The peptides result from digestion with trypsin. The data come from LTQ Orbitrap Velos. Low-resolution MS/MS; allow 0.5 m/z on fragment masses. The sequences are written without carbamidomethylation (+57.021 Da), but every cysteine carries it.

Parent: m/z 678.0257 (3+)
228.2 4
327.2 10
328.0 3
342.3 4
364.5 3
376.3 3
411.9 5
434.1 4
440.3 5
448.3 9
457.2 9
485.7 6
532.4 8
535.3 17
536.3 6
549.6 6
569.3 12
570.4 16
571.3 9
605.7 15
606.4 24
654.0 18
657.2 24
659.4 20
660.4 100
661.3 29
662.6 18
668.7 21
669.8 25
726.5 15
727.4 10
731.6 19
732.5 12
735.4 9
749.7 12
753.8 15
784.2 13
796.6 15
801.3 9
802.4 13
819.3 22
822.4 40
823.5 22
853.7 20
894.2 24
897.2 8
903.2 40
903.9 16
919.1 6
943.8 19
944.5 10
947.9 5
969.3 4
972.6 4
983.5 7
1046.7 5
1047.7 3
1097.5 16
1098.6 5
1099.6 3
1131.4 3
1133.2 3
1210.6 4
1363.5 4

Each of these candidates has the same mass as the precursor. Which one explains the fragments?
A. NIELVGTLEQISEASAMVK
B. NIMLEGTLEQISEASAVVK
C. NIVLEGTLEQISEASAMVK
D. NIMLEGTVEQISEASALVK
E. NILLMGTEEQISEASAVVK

C
A count of matched b and y ions gives 15 for A, 2 for B, 19 for C, 2 for D and 2 for E.

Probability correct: 99%
Ions assigned: y4+ = 448.3 | y5+ +S = 535.3 | y6+ +A = 606.4 | y7+ +E = 735.4 | y8+ +S = 822.4 | y8++ = 411.9 | y10++ +QI = 532.4 | y16++ = 853.7 | y17++ +V = 903.2 | b3+ +NIV = 327.2 | b4+ +L = 440.3 | b5+ +E = 569.3 | b10+ = 1097.5 | b10++ = 549.6 | b11+ +I = 1210.6 | b11++ = 605.7 | b14++ +SEA = 749.7 | b18++ = 943.8 | b16-H2O++ = 819.3 | b17++ or y17-H2O++ = 894.2 | y5+ isotope = 536.3 | b10+ isotope = 1098.6